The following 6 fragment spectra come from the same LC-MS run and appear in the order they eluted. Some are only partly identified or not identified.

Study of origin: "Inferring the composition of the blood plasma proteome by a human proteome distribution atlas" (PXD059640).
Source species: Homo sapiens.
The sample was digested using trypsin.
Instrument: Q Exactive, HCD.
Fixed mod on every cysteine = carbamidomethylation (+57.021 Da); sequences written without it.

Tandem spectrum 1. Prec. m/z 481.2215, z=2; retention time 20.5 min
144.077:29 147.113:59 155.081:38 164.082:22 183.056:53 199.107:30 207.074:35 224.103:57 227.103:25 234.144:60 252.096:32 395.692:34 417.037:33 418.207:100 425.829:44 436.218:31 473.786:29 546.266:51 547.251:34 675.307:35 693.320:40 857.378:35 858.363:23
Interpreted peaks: none
Candidate sequences: unassigned

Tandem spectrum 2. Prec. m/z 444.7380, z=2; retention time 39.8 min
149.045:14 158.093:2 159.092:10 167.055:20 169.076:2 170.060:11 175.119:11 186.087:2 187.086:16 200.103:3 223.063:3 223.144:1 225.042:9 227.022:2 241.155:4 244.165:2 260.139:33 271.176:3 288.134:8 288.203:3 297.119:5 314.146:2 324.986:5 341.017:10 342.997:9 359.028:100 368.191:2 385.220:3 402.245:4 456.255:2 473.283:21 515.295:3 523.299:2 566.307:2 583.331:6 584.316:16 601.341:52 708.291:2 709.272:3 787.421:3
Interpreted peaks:
ion	m/z
y1-NH3	158.093
imm(W)	159.092
y1	175.119
int. AN	186.087
int. QA	200.103
a2	260.139
y2-NH3	271.176
b2	288.134
y2	288.203
int. QAN	314.146
y3-NH3	385.220
y3	402.245
y4-NH3	456.255
y4	473.283
y5-NH3	584.316
y5	601.341
y6	787.421
Candidate sequences: {"TWQANLR": "99%"}
Chemical formula: C39H61N13O11 | Mass error: +0.1 ppm

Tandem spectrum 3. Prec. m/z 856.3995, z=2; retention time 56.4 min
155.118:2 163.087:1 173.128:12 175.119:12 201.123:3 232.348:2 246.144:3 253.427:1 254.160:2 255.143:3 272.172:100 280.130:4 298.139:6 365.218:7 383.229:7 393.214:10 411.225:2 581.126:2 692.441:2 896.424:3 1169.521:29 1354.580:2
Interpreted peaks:
ion	m/z
y1	175.119
y2-H2O	254.160
y2-NH3	255.143
y2	272.172
y9	1169.521
Candidate sequences: {"AREWDDWKDTHPR": "90%"}
Chemical formula: C75H106N24O23 | Mass error: -1.1 ppm

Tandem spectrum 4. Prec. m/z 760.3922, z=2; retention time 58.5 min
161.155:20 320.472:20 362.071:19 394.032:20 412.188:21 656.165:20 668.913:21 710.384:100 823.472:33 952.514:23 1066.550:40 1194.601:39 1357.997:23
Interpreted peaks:
ion	m/z
y6	710.384
y7	823.472
y8	952.514
y9	1066.550
y10	1194.601
Candidate sequences: {"EPVQNEISATYIR": "90%"}
Chemical formula: C66H106N18O23 | Mass error: +1.3 ppm

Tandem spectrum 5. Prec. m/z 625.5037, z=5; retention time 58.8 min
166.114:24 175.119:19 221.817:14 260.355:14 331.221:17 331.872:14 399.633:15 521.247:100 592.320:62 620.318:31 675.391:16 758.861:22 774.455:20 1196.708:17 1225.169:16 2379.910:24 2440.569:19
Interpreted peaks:
ion	m/z
y2 2+	166.114
y1	175.119
y2	331.221
b4	521.247
a5	592.320
b5	620.318
y11 2+	758.861
Candidate sequences: {"RSYNVTPPPIEESHPYYQEIYNDRR": "60%"}

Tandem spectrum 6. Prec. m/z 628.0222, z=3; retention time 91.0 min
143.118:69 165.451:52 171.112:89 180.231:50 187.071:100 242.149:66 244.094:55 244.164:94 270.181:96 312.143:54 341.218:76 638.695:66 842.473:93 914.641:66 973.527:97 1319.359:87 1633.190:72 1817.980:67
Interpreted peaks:
ion	m/z
b2	187.071
int. GLA	242.149
b3	244.094
y2	244.164
int. VIG	270.181
int. GLAV	341.218
y8	842.473
y9	973.527
Candidate sequences: {"ADGLAVIGVLMKVGEANPK": "90%"}
Chemical formula: C83H144N22O25S | Mass error: +2.9 ppm